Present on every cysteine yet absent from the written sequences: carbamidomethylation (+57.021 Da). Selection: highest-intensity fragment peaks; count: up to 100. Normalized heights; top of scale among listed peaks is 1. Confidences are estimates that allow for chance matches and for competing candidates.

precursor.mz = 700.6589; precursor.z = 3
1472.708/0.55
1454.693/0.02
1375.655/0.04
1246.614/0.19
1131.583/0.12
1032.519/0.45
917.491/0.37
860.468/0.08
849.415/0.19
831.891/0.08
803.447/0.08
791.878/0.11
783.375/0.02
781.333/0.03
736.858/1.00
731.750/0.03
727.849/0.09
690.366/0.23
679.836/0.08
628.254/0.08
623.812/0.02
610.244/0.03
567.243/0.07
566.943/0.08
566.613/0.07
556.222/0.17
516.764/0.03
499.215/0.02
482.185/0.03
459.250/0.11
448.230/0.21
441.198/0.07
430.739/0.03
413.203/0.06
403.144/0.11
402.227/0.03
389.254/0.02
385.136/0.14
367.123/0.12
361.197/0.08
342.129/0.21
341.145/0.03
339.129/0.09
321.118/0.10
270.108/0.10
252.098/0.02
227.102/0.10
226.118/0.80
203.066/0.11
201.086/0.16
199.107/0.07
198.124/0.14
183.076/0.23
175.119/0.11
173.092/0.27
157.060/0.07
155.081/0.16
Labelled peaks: 175.119 (y1 +R) | 361.197 (y2 +W) | 448.230 (y3 +S) | 690.366 (y4 +K[+114.0429]) | 803.447 (y5 +L) | 402.227 (y5^2) | 860.468 (y6 +G) | 430.739 (y6^2) | 917.491 (y7 +G) | 459.250 (y7^2) | 1032.519 (y8 +D) | 516.764 (y8^2) | 1131.583 (y9 +V) | 1246.614 (y10 +D) | 623.812 (y10^2) | 1375.655 (y11 +E) | 1472.708 (y12 +P) | 736.858 (y12^2) | 849.415 (y14^2 +PQ) | 201.086 (b2 +EA) | 403.144 (b4 +SD) | 628.254 (b6 +PQ) | 1454.693 (y12-H2O) | 727.849 (y12-H2O^2) | 791.878 (y13-H2O^2) | 183.076 (b2-H2O) | 270.108 (b3-H2O) | 385.136 (b4-H2O) | 482.185 (b5-H2O) | 610.244 (b6-H2O) | 173.092 (a2) | 198.124 (PQ-CO internal) | 199.107 (PE-CO internal) | 203.066 (SD internal) | 226.118 (PQ internal) | 227.102 (PE internal) | 341.145 (DPQ internal) | 342.129 (PED internal) | 441.198 (PEDV internal) | 556.222 (PEDVD internal) | 567.243 (PQPED internal)
Putative IDs:
1. EASDPQPEDVDGGLK[+114.0429]SWR (almost certain)
Modifications: a diglycine remnant of ubiquitin on K15
Elemental formula: C88H134N26O34
Calculated monoisotopic mass: 2098.9556 Da
Precursor mass error: -0.3 ppm
Matched intensity: 87%
Backbone bonds with an ion: 14 of 17
Order taken from the database: E1-A2, S3-D4, P5-Q6

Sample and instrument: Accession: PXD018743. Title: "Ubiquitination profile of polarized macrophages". Derived from Mus musculus. Sample conditions: material: macrophages; treatment: vehicle (PBS); extract: K-ε-GG ubiquitin remnant peptide enrichment. Digestion: trypsin. Instrument: Q Exactive, HCD.